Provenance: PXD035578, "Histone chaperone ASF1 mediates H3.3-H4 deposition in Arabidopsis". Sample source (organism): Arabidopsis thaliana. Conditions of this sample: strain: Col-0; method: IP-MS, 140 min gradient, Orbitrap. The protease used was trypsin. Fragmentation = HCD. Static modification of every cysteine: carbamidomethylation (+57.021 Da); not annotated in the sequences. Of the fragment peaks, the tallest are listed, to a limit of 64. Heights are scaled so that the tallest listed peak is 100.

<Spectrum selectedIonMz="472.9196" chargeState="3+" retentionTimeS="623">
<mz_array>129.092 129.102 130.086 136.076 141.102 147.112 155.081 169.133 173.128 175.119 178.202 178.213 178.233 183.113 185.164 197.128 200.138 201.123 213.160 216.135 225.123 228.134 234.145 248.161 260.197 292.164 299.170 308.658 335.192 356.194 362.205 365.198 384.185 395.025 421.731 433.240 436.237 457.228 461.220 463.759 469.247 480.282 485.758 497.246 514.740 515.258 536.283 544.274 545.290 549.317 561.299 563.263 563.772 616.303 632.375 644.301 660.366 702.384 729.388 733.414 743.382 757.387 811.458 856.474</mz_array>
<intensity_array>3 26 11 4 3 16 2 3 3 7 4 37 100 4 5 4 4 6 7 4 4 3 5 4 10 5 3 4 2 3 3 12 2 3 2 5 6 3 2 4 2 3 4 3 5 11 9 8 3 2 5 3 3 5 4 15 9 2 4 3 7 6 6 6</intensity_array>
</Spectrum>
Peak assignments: 147.112 -> y1 +K, 248.161 -> y2 +T, 362.205 -> y3 +N, 433.240 -> y4 +A, 561.299 -> y5 +Q, 660.366 -> y6 +V, 515.258 -> b4, 644.301 -> b5 +E, 757.387 -> b6 +I, 129.102 -> y1-H2O, 130.086 -> y1-NH3, 544.274 -> y5-NH3, 497.246 -> b4-H2O, 616.303 -> a5, 729.388 -> a6, 299.170 -> internal-VQA, 457.228 -> internal-DEIV
Candidates, best first:
1) RKDDEIVQANTK (prob. 99%)
Mods: none
Calculated monoisotopic mass: 1415.7369 Da
Intensity explained: 29%
Cleavages seen: 8 of 11
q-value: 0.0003
Precursor neutral mass: 1415.737 Da
Residues whose order the peaks leave open: R1-D4